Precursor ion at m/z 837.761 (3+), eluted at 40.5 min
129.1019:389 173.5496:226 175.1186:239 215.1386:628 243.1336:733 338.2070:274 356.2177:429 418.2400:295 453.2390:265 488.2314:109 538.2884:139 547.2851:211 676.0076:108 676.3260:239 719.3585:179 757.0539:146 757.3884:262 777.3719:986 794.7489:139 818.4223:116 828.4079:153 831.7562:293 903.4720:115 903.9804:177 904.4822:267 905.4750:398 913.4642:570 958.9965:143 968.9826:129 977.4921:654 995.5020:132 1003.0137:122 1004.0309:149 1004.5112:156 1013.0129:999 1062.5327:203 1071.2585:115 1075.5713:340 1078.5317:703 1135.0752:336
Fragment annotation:
ion	m/z
y1	175.1186
a2	215.1386
b2	243.1336
b3-H2O	338.2070
b3	356.2177
y4	418.2400
y8(2+)	453.2390
int(KTEE)	488.2314
y10(2+)	538.2884
y5	547.2851
y6	676.3260
y21(3+)	719.3585
y22(3+)	757.0539
y22(3+)+i	757.3884
y7	777.3719
y23(3+)	794.7489
y16(2+)	828.4079
p-H2O(3+)	831.7562
y8	905.4750
y18(2+)	913.4642
y19-NH3(2+)	968.9826
y19(2+)	977.4921
y20(2+)	1013.0129
y10	1075.5713
y21(2+)	1078.5317
y22(2+)	1135.0752
Suggested sequence: ELLMAQGLSASALEGLKTEEGSVR + a sodium ion in place of a proton (+21.982 Da) (site open) (confidence 90%)
From protein: Kinesin-like protein KIF1C (KIF1C, O43896)

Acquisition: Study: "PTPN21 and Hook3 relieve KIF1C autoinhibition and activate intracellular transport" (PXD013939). Derived from Homo sapiens. Purified KIF1C-GFP (with or without PTPN21-FERM) crosslinked with BS3 or EDC/sulfo-NHS, quenched, reduced, alkylated, trypsin digested, C18 stage-tip desalted; nano LC-MS/MS on Orbitrap Fusion, HCD, top speed mode. The sample: material: purified recombinant KIF1C-GFP; treatment: none (KIF1C alone); salt: 150 mM NaCl. For digestion, trypsin was used. These spectra were measured on Orbitrap Fusion.